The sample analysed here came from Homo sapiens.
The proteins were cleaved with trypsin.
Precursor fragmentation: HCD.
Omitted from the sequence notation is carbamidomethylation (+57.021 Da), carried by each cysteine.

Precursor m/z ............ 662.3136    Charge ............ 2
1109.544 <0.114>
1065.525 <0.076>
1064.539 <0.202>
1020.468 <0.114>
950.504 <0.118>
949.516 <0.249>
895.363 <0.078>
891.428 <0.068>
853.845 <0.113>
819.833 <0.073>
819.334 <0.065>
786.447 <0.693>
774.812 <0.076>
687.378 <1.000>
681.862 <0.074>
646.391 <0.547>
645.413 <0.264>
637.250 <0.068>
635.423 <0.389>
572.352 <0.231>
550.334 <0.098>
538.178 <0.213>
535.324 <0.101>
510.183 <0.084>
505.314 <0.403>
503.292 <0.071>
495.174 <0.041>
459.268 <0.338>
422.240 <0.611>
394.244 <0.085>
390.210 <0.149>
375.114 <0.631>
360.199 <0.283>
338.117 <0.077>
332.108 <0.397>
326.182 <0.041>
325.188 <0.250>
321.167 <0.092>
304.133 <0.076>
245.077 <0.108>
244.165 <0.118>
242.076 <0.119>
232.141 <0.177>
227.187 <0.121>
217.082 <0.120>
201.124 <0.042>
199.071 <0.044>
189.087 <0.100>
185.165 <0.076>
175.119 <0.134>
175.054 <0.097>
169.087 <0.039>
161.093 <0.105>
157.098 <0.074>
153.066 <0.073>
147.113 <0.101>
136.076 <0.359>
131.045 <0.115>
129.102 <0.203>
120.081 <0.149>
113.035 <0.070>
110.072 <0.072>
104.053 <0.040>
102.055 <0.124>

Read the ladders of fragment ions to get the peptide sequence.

The precursor appears at m/z 662.3136 with charge 2+; its neutral mass is 1322.613 Da.

Starting from water plus a proton (19.018), the y series reads from the C-terminus:
y1 175.119: +156.101 = R
y2 232.141: +57.022 = G
y3 360.199: +128.058 = Q
y4 459.268: +99.069 = V
y5 572.352: +113.084 = L/I
y6 687.378: +115.026 = D
y7 786.447: +99.069 = V
y8 949.516: +163.069 = Y
y9 1064.539: +115.023 = D
MH+ exceeds the last y ion by 259.08, corresponding to maybe C(+57.02) + V, or M + Q; order not shown

b ions in order from the N-terminus, measured from a proton (1.007):
b1 131.045: +130.038 = S with the terminal +43.01
b3 375.114: +244.069 = maybe D + E, or M(+15.99) + P; order not shown
b4 538.178: +163.064 = Y
b5 637.250: +99.072 = V

Joining the ladders at b 131.045 and y 1064.539: 129.04 = E

Calculated mass 1322.610 Da; matched peptide [+43.0058]-SEDYVDIVQGR. The steps do not tell L from I, so the letters chosen there are not shown by the ladders.

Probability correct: 0.99
Fragment matches: 102.06 = E immonium | 131.05 = b1 | 136.08 = Y immonium | 175.12 = y1 | 217.08 = internal-ED-CO | 232.14 = y2 | 242.08 = b2-H2O | 245.08 = internal-ED | 360.20 = y3 | 375.11 = b3 | 459.27 = y4 | 510.18 = a4 | 538.18 = b4 | 572.35 = y5 | 637.25 = b5 | 687.38 = y6 | 786.45 = y7 | 949.52 = y8 | 1064.54 = y9